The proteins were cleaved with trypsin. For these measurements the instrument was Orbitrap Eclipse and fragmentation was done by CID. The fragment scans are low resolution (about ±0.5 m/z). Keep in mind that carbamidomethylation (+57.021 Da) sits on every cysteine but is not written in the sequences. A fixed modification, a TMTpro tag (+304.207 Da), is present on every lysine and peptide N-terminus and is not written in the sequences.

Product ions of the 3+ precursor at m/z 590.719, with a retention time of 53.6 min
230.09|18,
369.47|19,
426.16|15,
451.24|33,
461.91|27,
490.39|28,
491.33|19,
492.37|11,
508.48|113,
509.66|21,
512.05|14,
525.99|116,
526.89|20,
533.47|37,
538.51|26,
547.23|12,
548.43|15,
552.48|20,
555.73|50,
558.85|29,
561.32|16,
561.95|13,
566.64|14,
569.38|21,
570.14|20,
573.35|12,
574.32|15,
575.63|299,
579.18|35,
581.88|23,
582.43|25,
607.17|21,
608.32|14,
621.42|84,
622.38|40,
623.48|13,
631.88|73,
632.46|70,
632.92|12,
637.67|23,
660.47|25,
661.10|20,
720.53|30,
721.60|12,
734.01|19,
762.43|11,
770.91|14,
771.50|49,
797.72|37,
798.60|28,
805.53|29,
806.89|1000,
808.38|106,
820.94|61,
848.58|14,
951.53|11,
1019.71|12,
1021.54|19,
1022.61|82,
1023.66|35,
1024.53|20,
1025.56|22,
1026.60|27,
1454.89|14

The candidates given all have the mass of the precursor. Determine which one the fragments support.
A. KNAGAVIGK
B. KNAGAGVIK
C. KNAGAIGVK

It is A, KNAGAVIGK.

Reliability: confident
Identified fragments:
mz,ion
451.24,y1
461.91,b3^2+
508.48,y2
509.66,y2 iso1
525.99,b5^2+
575.63,b6^2+
621.42,y3
622.38,y3 iso1
631.88,b7^2+
660.47,b8^2+
720.53,y4
721.60,y4 iso1
848.58,y6
1022.61,a5